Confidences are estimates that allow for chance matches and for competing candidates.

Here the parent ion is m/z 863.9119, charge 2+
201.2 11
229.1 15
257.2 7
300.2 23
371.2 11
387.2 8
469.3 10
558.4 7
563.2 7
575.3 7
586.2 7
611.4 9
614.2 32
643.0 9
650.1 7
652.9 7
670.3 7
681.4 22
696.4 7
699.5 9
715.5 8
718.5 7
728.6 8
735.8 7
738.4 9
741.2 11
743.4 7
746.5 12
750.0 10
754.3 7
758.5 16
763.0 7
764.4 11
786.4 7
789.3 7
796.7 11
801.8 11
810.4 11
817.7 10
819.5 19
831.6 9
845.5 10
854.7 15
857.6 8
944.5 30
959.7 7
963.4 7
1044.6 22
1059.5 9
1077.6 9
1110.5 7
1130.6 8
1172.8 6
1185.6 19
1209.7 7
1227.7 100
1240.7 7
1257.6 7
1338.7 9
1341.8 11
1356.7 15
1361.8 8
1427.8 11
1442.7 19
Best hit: DIAAEPE[+57.0215]SVFEYTAK (fairly high)
PTMs: carbamidomethylation on E7 | Explained intensity: 40% | Cleavages seen: 9 of 14 | Order taken from the database: D1-I2, E11-K15
Explained peaks:
201.2 11 a2 or y2-17
229.1 15 b2
257.2 7 ?
300.2 23 b3
371.2 11 b4
387.2 8 ?
469.3 10 ?
558.4 7 ?
563.2 7 ?
575.3 7 ?
586.2 7 ?
611.4 9 y5
614.2 32 y10^2
643.0 9 ?
650.1 7 ?
652.9 7 ?
670.3 7 ?
681.4 22 ?
696.4 7 ?
699.5 9 ?
715.5 8 ?
718.5 7 ?
728.6 8 ?
735.8 7 ?
738.4 9 ?
741.2 11 ?
743.4 7 ?
746.5 12 ?
750.0 10 y13^2
754.3 7 ?
758.5 16 y6
763.0 7 ?
764.4 11 ?
786.4 7 ?
789.3 7 ?
796.7 11 ?
801.8 11 ?
810.4 11 ?
817.7 10 ?
819.5 19 ?
831.6 9 ?
845.5 10 ?
854.7 15 ?
857.6 8 y7
944.5 30 y8
959.7 7 ?
963.4 7 ?
1044.6 22 ?
1059.5 9 ?
1077.6 9 ?
1110.5 7 ?
1130.6 8 y9
1172.8 6 ?
1185.6 19 ?
1209.7 7 y10-18
1227.7 100 y10
1240.7 7 ?
1257.6 7 ?
1338.7 9 y11-18
1341.8 11 ?
1356.7 15 y11
1361.8 8 ?
1427.8 11 y12
1442.7 19 ?

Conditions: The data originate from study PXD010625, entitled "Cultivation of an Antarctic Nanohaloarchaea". Conditions of this sample: run type: fraction series; organism: Candidatus Nanohaloarchaeum antarcticus with Halorubrum lacusprofundi (enrichment co-culture); material: cells (whole cell protein extract); extract: SDS-PAGE gel slice, in-gel trypsin digest; fraction: gel slice 95-175 kDa. Digested with trypsin. Note that the instrument was Orbitrap Fusion Lumos. Expect fragment mass errors of up to 0.5 m/z.